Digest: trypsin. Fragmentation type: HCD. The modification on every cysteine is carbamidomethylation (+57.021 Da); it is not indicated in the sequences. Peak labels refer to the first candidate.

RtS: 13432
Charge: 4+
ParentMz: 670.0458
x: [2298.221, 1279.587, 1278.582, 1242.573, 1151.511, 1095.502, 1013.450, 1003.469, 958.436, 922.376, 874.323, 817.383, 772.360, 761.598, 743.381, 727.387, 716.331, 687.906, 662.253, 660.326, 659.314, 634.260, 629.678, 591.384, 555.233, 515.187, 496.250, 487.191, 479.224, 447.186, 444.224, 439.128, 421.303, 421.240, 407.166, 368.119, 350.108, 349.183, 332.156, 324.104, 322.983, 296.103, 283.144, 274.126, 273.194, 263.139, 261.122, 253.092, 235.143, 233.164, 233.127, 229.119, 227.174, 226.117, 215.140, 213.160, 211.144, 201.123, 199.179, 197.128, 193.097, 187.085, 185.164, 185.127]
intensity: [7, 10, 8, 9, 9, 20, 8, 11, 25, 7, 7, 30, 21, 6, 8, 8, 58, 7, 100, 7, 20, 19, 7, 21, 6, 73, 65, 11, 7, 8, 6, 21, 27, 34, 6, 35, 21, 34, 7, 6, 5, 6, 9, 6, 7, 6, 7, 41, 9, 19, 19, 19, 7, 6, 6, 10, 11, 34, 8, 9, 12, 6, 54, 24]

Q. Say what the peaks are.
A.
int PY-CO: 233.13
b2: 253.09
int PY: 261.12
y3-NH3: 332.16
y3: 349.18
b3-H2O: 350.11
b3: 368.12
int DGPH: 407.17
int PYAD: 447.19
y4-NH3: 479.22
a4: 487.19
y4: 496.25
b4: 515.19
a5: 634.26
y5: 659.31
b5: 662.25
y6: 716.33
y7: 817.38
b7: 922.38
y8: 1003.47
y10: 1278.58
y10 isotope: 1279.59

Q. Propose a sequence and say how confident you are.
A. HDDFFPYADGPHQFWTGYFSSR
Confidence: near certain, 99%
Competing matches: nothing close

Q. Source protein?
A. Lysosomal alpha-mannosidase (MAN2B1, O00754), residues 374 to 395.